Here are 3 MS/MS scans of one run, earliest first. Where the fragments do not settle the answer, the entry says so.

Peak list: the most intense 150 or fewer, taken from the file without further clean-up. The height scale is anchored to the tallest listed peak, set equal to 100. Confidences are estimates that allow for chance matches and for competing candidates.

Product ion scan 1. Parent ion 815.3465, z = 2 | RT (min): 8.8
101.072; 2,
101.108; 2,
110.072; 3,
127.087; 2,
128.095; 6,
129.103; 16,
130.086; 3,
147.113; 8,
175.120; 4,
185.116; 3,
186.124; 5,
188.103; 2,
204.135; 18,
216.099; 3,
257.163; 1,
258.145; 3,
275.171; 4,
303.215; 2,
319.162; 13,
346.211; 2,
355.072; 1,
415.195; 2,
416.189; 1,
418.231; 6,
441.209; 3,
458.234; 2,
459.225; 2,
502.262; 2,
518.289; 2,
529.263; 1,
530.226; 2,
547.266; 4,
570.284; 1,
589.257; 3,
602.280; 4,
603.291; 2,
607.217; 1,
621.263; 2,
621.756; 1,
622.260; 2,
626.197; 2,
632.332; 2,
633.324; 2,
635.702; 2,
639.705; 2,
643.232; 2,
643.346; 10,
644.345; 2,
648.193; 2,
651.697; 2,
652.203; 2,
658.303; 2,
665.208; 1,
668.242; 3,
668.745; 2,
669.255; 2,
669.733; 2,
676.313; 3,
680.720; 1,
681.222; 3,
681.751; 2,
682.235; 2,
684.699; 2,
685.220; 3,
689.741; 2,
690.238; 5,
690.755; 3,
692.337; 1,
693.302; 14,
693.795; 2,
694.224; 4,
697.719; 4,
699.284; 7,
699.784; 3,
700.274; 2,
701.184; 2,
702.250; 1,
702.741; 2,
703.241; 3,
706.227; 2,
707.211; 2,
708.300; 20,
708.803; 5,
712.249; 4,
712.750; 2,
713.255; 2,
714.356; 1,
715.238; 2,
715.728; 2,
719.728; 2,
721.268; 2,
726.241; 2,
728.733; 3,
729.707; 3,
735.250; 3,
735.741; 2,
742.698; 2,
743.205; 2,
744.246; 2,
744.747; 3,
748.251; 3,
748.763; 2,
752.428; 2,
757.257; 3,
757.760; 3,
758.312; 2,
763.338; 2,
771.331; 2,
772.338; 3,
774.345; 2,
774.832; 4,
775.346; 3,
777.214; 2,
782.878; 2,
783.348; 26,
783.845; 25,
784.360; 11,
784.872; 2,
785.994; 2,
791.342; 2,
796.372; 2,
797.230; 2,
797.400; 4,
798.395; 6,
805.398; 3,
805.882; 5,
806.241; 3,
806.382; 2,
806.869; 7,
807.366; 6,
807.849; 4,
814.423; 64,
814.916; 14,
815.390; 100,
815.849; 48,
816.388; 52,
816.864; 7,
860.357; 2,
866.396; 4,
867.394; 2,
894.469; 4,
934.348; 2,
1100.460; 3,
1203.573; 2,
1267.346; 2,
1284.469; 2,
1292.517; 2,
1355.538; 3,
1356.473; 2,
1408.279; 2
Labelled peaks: 129.103 y1-H2O, 147.113 y1, 699.284 y13-NH3++, 275.171 y2, 866.396 y8, 1100.460 y10, 699.784 y13-NH3++ 13C, 216.099 b2, 130.086 y1-NH3, 258.145 y2-NH3, 1355.538 b13, 346.211 y3, 188.103 a2, 518.289 y5, 758.312 y14++, 1284.469 b12, 632.332 y6, 101.108 Imm-K, 867.394 y8 13C, 934.348 b9-CH4SO, 530.226 b5, 101.072 Imm-Q
Likeliest peptide: NTDQASM[Oxidation]PDNTAAQK + a sodium ion in place of a proton (+21.982 Da) (site open) (low, 40%); or another sequence or form (low, 60%)
Measured neutral mass: 1628.678 Da

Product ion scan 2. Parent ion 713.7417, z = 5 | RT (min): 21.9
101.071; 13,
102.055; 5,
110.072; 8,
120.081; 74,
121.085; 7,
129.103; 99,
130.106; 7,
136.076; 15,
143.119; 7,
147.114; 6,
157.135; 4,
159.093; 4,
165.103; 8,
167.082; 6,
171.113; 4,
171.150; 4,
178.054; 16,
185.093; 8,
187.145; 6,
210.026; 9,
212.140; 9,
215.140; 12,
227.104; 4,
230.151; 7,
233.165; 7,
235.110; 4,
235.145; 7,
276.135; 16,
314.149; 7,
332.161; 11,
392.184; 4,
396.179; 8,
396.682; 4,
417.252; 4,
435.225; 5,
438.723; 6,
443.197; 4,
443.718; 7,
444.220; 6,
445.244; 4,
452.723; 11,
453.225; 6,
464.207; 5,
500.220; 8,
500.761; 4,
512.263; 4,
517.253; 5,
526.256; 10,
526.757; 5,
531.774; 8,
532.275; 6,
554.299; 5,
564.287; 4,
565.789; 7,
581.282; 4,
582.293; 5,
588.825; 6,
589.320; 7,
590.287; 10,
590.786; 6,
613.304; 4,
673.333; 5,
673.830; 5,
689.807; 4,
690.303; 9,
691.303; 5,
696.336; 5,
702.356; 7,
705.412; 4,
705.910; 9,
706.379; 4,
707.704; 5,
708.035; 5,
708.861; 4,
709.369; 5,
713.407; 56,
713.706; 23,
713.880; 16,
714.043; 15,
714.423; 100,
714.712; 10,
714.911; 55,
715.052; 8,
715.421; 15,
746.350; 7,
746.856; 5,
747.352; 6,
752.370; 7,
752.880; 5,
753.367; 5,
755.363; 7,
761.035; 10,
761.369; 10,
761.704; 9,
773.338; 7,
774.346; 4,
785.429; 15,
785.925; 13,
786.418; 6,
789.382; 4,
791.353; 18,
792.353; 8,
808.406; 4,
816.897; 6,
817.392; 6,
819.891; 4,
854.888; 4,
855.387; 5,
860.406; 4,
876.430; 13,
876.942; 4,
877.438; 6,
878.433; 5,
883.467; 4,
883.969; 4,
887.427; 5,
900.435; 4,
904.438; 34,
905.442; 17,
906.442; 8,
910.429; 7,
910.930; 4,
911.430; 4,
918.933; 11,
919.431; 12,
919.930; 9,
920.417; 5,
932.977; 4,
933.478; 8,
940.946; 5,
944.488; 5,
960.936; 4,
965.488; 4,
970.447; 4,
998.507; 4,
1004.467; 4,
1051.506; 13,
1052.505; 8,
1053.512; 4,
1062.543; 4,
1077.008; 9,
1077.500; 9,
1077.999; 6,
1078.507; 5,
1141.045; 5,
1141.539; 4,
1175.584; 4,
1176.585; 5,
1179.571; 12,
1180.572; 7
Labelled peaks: 129.103 y1-H2O, 120.081 Imm-F, 904.438 b7, 791.353 b6, 905.442 b7 13C, 1051.506 b8, 101.071 Imm-Q, 1179.571 b9, 332.161 PSF internal, 452.723 b7++, 526.256 b8++, 590.287 b9++, 690.303 b5, 906.442 b7 13C2, 396.179 b6++, 792.353 b6 13C, 1052.505 b8 13C, 110.072 Imm-H, 130.106 y1-H2O 13C, 443.718 b7-H2O++, 773.338 b6-H2O, 314.149 PSF-H2O internal, 121.085 Imm-F 13C, 1180.572 b9 13C, 453.225 b7++ 13C, 590.786 b9++ 13C, 147.114 y1, 444.220 b7-H2O++ 13C, 517.253 b8-H2O++, 526.757 b8++ 13C, 691.303 b5 13C, 102.055 Imm-E, 464.207 b3, 396.682 b6++ 13C, 774.346 b6-H2O 13C, 1053.512 b8 13C2, 581.282 b9-H2O++, 445.244 PSFL internal
Likeliest peptide: FRC[Carbamidomethyl]PETLFQPSFLGMESC[Carbamidomethyl]GIHETTFNSIMK (low, 40%); or another sequence or form (low, 60%)
Measured neutral mass: 3563.672 Da

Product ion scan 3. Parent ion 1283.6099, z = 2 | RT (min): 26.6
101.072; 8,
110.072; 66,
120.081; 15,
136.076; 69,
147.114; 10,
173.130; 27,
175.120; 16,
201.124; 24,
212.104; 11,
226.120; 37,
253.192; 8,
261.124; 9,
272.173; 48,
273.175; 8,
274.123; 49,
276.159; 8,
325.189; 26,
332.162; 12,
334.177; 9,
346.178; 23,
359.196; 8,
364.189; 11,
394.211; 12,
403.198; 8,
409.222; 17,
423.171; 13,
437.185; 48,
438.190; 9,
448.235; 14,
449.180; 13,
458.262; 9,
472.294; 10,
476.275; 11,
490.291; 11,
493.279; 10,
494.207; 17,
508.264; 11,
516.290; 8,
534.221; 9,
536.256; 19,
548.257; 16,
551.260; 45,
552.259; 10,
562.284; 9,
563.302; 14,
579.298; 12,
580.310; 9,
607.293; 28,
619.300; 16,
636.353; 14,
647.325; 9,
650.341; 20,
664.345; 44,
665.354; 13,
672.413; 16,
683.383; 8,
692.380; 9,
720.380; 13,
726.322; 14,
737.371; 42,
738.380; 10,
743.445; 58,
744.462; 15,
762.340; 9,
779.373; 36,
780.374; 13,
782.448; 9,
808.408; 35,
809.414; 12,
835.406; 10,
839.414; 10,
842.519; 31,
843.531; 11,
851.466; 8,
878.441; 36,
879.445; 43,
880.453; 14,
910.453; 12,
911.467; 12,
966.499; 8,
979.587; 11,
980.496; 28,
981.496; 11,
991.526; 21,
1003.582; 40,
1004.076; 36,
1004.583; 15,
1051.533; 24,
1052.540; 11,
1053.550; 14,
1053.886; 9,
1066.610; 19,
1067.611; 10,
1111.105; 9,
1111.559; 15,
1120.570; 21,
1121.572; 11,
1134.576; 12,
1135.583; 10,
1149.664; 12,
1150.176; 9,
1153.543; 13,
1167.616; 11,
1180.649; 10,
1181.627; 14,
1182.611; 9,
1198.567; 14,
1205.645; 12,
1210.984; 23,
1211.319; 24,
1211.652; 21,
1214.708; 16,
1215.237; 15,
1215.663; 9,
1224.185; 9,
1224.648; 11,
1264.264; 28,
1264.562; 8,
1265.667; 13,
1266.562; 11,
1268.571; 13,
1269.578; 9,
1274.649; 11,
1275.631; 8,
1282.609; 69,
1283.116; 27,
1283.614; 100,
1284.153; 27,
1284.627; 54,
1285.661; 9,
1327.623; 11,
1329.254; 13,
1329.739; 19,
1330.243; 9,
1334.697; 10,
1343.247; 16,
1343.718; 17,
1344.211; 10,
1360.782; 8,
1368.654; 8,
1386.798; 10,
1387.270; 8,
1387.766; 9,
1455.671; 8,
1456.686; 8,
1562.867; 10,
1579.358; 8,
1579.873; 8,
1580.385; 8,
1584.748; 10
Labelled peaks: 1283.614 precursor++, 136.076 Imm-Y, 274.123 b2, 437.185 b3, 879.445 y9, 737.371 y7, 808.408 y8, 980.496 y10, 607.293 b5, 1051.533 y11, 650.341 y6, 536.256 b4, 494.207 C[Carbamidomethyl]YVA internal, 120.081 Imm-F, 880.453 y9 13C, 563.302 y5, 1198.567 y12, 1053.550 y11 13C2, 423.171 C[Carbamidomethyl]YV internal, 720.380 b6, 579.298 a5, 1134.576 y12-CH4SO, 809.414 y8 13C, 1327.623 y13, 508.264 a4, 1052.540 y11 13C, 476.275 y4, 981.496 y10 13C, 738.380 y7 13C, 1135.583 y12-CH4SO 13C, 835.406 b7, 1584.748 y15, 147.114 y1, 458.262 y4-H2O, 334.177 YVA internal, 534.221 EKEM[Oxidation] internal, 692.380 a6, 438.190 b3 13C, 276.159 y2, 1368.654 b11
Likeliest peptide: LC[Carbamidomethyl]YVALDFEKEM[Oxidation]ATAASSSSLEK (medium, 75%); or another sequence or form (very low, 25%)
Measured neutral mass: 2565.205 Da

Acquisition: The biological source of the sample is Mus musculus. C2C12 cells treated with 50 mM lactate; lysates immunoprecipitated with anti-lactyl antibody; LC-MS/MS on Orbitrap Exploris 480. Sample details: strain: C2C12; material: cells; treatment: lactate; dose: 50 mM; extract: anti-lactyl-lysine immunoprecipitation. Cleaved with trypsin. Note that the data were acquired on Orbitrap Exploris 480 with HCD fragmentation.